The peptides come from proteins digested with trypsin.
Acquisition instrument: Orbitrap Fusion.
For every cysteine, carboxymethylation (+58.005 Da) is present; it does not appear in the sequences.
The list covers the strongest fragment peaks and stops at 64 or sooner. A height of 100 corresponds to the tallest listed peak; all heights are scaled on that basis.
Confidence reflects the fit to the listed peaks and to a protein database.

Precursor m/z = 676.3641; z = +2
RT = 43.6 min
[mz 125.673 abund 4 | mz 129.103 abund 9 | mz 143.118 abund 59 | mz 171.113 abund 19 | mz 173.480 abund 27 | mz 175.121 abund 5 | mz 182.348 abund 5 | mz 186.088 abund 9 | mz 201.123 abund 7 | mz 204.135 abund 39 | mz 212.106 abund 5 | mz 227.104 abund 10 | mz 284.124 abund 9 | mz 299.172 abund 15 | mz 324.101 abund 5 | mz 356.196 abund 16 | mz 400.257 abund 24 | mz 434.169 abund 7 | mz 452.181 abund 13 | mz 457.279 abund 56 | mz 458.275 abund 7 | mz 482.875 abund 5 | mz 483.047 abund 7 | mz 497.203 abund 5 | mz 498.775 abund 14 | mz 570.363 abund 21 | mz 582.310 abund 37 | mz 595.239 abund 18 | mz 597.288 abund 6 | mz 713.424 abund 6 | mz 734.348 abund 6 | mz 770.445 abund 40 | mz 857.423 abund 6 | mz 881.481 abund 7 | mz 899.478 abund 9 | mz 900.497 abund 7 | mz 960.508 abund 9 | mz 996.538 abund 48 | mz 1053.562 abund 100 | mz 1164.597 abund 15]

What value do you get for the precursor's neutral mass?
By the relation M = (m/z − 1.00728) × 2, M is 1350.714 Da.

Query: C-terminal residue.
K, lysine.

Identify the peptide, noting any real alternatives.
{"GIQGPEGE[+14.0157]LGPVGK": "90%"}

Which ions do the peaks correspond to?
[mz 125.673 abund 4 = ? | mz 129.103 abund 9 = y1-18 | mz 143.118 abund 59 = a2 | mz 171.113 abund 19 = b2 | mz 173.480 abund 27 = ? | mz 175.121 abund 5 = ? | mz 182.348 abund 5 = ? | mz 186.088 abund 9 = internal QG | mz 201.123 abund 7 = ? | mz 204.135 abund 39 = y2 | mz 212.106 abund 5 = ? | mz 227.104 abund 10 = internal PE | mz 284.124 abund 9 = internal GPE | mz 299.172 abund 15 = b3 | mz 324.101 abund 5 = ? | mz 356.196 abund 16 = b4 | mz 400.257 abund 24 = y4 | mz 434.169 abund 7 = ? | mz 452.181 abund 13 = ? | mz 457.279 abund 56 = y5 | mz 458.275 abund 7 = ? | mz 482.875 abund 5 = ? | mz 483.047 abund 7 = ? | mz 497.203 abund 5 = ? | mz 498.775 abund 14 = y10^2 | mz 570.363 abund 21 = y6 | mz 582.310 abund 37 = y12-18^2 | mz 595.239 abund 18 = ? | mz 597.288 abund 6 = internal PEGE[+14.0157]LG | mz 713.424 abund 6 = y7 | mz 734.348 abund 6 = ? | mz 770.445 abund 40 = y8 | mz 857.423 abund 6 = ? | mz 881.481 abund 7 = y9-18 | mz 899.478 abund 9 = y9 | mz 900.497 abund 7 = ? | mz 960.508 abund 9 = ? | mz 996.538 abund 48 = y10 | mz 1053.562 abund 100 = y11 | mz 1164.597 abund 15 = y12-17]

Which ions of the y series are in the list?
y2, y4, y5, y6, y7, y8, y9, y10 and y11.